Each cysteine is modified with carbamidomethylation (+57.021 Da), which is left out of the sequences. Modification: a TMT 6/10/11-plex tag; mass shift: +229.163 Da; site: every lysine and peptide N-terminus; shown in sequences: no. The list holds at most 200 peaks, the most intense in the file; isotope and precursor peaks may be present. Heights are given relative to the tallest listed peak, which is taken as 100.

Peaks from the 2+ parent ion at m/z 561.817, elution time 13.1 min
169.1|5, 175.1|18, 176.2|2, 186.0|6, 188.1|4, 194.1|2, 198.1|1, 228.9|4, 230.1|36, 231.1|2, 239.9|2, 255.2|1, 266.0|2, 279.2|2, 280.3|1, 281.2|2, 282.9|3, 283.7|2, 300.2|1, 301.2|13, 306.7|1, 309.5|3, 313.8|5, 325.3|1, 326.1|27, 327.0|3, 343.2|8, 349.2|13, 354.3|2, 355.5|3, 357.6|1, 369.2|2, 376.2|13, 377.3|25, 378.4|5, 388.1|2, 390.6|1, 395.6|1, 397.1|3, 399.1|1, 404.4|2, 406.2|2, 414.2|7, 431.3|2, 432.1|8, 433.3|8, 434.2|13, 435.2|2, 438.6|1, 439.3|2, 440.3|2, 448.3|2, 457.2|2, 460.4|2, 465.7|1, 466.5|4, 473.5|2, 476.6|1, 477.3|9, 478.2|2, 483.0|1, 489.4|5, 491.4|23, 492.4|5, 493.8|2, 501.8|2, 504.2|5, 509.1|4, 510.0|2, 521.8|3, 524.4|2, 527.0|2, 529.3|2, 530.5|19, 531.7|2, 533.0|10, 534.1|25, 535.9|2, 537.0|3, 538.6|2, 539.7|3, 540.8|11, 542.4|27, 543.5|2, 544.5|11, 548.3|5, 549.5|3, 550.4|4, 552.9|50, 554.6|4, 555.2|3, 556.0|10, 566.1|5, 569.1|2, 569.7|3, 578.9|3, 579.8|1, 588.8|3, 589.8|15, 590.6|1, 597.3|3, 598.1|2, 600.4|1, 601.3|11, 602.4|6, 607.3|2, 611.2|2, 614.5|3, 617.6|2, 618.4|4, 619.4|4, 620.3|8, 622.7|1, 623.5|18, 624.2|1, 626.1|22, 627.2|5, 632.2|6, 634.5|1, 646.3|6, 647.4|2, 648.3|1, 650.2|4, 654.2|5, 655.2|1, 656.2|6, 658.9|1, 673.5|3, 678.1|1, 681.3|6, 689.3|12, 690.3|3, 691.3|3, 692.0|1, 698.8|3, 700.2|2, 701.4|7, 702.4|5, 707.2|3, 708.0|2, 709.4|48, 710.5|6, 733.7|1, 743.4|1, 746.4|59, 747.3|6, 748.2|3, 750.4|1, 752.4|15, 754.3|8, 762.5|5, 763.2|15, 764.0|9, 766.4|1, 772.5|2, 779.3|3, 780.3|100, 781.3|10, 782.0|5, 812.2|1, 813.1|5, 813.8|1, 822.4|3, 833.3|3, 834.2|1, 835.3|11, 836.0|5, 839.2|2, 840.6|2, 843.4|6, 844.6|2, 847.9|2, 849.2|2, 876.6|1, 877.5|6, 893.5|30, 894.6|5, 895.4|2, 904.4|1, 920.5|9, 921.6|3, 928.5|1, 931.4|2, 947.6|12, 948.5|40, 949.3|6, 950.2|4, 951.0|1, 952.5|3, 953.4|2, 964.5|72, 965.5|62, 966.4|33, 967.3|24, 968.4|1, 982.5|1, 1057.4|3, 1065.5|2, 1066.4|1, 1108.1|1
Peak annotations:
| m/z | ion |
|---|---|
| 780.3 | b6 |
| 746.4 | y8 |
| 552.9 | precursor-H2O++ |
| 709.4 | b5 |
| 948.5 | b8 |
| 326.1 | y3-NH3 |
| 377.3 | b1 |
| 491.4 | b3 |
| 175.1 | y1 |
| 434.2 | b2 |
| 349.2 | a1 |
| 689.3 | y7 |
| 781.3 | b6 isotope |
| 920.5 | a8 |
| 343.2 | y3 |
| 414.2 | y4 |
| 747.3 | y8 isotope |
| 877.5 | b7 |
| 949.3 | b8 isotope |
| 710.5 | b5 isotope |
| 492.4 | b3 isotope |
| 378.4 | b1 isotope |
| 690.3 | y7 isotope |
| 435.2 | b2 isotope |
Match: FGGAFAPAR
Estimated confidence: secure, 99%
PTMs: only the fixed ones | Matched intensity: 35% | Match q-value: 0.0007 | Source protein: 1-phosphatidylinositol 4,5-bisphosphate phosphodiesterase delta-3 (PLCD3, Q8N3E9) | Location: 129-137 | Observed mass: 1121.619 Da | Residues the ladder does not order: A4-F5

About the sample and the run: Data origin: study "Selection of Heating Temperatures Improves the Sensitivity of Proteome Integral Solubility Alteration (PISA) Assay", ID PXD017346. The sample was taken from Homo sapiens. Lysates reduced (TCEP), alkylated (iodoacetamide), SP3 on-bead Lys-C/trypsin digestion, TMT labelling, pooling, high-pH reversed-phase fractionation into 24 fractions; LC-MS/MS with FAIMS on Orbitrap Fusion. The sample: material: cell line lysate. enzyme=trypsin. Precursors were fragmented using CID; instrument: Orbitrap Fusion. Fragment m/z values are accurate only to about 0.5.